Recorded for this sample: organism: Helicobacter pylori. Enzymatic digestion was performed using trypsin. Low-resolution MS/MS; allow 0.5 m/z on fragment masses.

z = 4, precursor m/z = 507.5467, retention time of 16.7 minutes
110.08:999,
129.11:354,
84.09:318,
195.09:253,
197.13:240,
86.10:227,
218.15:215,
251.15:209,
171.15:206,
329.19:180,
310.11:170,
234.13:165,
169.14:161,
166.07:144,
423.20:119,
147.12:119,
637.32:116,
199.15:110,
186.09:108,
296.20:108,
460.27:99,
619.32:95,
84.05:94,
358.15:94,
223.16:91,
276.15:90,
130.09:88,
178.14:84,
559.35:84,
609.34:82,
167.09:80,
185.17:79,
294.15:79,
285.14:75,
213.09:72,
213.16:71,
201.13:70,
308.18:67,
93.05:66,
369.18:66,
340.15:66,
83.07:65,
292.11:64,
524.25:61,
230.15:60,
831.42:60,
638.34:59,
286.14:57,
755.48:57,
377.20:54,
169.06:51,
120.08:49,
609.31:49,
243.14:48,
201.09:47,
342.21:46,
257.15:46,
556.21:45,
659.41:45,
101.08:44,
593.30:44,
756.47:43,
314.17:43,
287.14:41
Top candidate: IHGDLTLHGVTKPVVLEAK 90%
Elemental formula: C92H155N25O26
Theoretical neutral mass: 2026.1575 Da
Explained intensity: 44%
Backbone bonds with an ion: 9 of 18
Precursor neutral mass: 2026.158 Da
Explained peaks: 147.12 = y1+; 218.15 = y2+; 460.27 = y4+; 559.35 = y5+; 755.48 = y7+; 251.15 = b2+; 308.18 = b3+; 423.20 = b4+; 637.32 = b6+; 129.11 = y1-H2O+; 201.13 = y2-NH3+; 619.32 = b6-H2O+; 223.16 = a2+; 609.34 = a6+; 329.19 = y3-H2O+ or y9+++; 86.10 = immonium L/I; 110.08 = immonium H; 638.34 = b6+ 13C